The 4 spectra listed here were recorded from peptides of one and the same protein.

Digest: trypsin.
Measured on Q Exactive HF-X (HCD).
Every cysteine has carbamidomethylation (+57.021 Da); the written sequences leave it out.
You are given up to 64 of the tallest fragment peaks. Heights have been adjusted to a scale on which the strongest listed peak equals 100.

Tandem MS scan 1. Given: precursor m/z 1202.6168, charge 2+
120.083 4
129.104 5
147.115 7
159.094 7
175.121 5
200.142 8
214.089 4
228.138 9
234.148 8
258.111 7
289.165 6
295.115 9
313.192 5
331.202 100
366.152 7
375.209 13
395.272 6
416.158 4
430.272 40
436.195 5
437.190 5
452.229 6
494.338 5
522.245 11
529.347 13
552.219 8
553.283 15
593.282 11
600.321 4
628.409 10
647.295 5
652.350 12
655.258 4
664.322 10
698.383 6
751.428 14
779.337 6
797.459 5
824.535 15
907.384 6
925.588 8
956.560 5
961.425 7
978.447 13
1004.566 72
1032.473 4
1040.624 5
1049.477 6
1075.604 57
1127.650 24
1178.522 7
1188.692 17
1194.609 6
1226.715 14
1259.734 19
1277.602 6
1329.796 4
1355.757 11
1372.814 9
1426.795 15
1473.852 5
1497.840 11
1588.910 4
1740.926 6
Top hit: NIFM(ox)AADQAAEVSDTPVVVVPSK (strong)
Matched peaks: 147.115 = y1 | 234.148 = y2 | 331.202 = y3 | 430.272 = y4 | 529.347 = y5 | 628.409 = y6 | 824.535 = y8 | 925.588 = y9 | 1040.624 = y10 | 1127.650 = y11 | 1226.715 = y12 | 1355.757 = y13 | 1426.795 = y14 | 1497.840 = y15 | 1740.926 = y17 | 228.138 = b2 | 375.209 = b3 | 522.245 = b4 | 593.282 = b5 | 664.322 = b6 | 978.447 = b9 | 1049.477 = b10 | 1178.522 = b11 | 1277.602 = b12 | 129.104 = y1-H2O | 313.192 = y3-H2O | 600.321 = b6-CH4SO | 647.295 = b6-NH3 | 961.425 = b9-NH3 | 200.142 = a2 | 258.111 = internal AAD | 295.115 = internal FM(ox) | 366.152 = internal FM(ox)A | 395.272 = internal PVVV | 437.190 = internal FM(ox)AA | 494.338 = internal PVVVV | 120.083 = immonium F

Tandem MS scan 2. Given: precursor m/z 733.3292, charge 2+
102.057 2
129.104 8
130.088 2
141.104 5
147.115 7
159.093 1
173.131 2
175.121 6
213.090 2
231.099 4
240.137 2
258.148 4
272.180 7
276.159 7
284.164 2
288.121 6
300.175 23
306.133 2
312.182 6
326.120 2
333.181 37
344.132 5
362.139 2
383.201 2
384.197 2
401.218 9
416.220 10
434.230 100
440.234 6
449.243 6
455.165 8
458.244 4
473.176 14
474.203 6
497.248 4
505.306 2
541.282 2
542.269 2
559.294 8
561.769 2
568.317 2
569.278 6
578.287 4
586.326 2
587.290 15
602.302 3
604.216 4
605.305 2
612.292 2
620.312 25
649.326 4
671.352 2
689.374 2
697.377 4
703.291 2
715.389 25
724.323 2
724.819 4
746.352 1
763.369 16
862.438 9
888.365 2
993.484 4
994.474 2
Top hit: (pyro)-QMTEMVNAEHHR (very strong)
Matched peaks: 175.121 = y1 | 312.182 = y2 | 449.243 = y3 | 578.287 = y4 | 649.326 = y5 | 763.369 = y6 | 862.438 = y7 | 993.484 = y8 | 497.248 = y8^2 | 561.769 = y9^2 | 612.292 = y10^2 | 344.132 = b3 | 473.176 = b4 | 604.216 = b5 | 703.291 = b6 | 888.365 = b8 | 326.120 = b3-H2O | 455.165 = b4-H2O | 724.323 = p-H2O^2 | 724.819 = p-NH3^2 | 102.057 = immonium E

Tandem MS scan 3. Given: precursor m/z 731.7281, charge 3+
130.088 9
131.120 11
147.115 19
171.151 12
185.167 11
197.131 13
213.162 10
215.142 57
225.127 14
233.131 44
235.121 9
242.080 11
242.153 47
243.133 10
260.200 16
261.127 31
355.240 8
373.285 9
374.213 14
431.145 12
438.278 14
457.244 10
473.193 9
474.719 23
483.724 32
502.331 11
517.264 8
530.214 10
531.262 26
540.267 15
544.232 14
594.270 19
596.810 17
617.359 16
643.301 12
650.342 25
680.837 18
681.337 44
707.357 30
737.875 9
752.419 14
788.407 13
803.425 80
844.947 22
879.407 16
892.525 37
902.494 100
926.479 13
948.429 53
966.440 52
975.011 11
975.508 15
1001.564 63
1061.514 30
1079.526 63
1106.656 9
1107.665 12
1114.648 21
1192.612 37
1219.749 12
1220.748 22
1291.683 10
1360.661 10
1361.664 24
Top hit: NHLNDIGDSLLVVADDEIIK (very strong)
Matched peaks: 147.115 = y1 | 260.200 = y2 | 373.285 = y3 | 502.331 = y4 | 617.359 = y5 | 803.425 = y7 | 902.494 = y8 | 1001.564 = y9 | 1114.648 = y10 | 594.270 = b5 | 707.357 = b6 | 879.407 = b8 | 966.440 = b9 | 483.724 = b9^2 | 1079.526 = b10 | 540.267 = b10^2 | 1192.612 = b11 | 596.810 = b11^2 | 1291.683 = b12 | 130.088 = y1-NH3 | 948.429 = b9-H2O | 474.719 = b9-H2O^2 | 1061.514 = b10-H2O | 531.262 = b10-H2O^2 | 185.167 = internal LV-CO | 213.162 = internal LV | 431.145 = internal ADDE | 473.193 = internal DDEI

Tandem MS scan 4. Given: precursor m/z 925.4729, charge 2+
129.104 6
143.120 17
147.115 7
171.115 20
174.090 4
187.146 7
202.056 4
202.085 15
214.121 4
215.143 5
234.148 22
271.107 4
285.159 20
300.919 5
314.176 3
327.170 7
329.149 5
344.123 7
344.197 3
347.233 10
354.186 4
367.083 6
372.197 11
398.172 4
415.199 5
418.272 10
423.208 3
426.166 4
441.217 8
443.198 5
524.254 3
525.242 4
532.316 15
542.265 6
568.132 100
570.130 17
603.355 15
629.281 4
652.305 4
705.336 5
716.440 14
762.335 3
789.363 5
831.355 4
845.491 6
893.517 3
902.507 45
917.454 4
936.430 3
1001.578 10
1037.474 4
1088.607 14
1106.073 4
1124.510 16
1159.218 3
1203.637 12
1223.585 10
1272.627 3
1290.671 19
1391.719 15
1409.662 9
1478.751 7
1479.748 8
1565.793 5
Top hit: AVNSSTSDSVGELANALSK (very strong)
Matched peaks: 147.115 = y1 | 234.148 = y2 | 347.233 = y3 | 418.272 = y4 | 532.316 = y5 | 603.355 = y6 | 716.440 = y7 | 845.491 = y8 | 902.507 = y9 | 1001.578 = y10 | 1088.607 = y11 | 1203.637 = y12 | 1290.671 = y13 | 1391.719 = y14 | 1478.751 = y15 | 1565.793 = y16 | 171.115 = b2 | 285.159 = b3 | 372.197 = b4 | 762.335 = b8 | 129.104 = y1-H2O | 354.186 = b4-H2O | 441.217 = b5-H2O | 542.265 = b6-H2O | 831.355 = b9-H2O | 143.120 = a2 | 344.197 = a4 | 174.090 = internal NS-CO | 202.085 = internal NS | 214.121 = internal VN | 314.176 = internal ELA | 1479.748 = y15 M+1

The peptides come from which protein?
DAK2 domain-containing protein (RAK27_17205, A0AAW9K3M9, Carnobacterium maltaromaticum).

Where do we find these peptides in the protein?
AVNSSTSDSVGELANALSK (56-74), QMTEMVNAEHHR (219-230), NHLNDIGDSLLVVADDEIIK (270-289), NIFMAADQAAEVSDTPVVVVPSK (397-419).

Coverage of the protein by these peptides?
Coverage: 74 of 555 residues, 13%.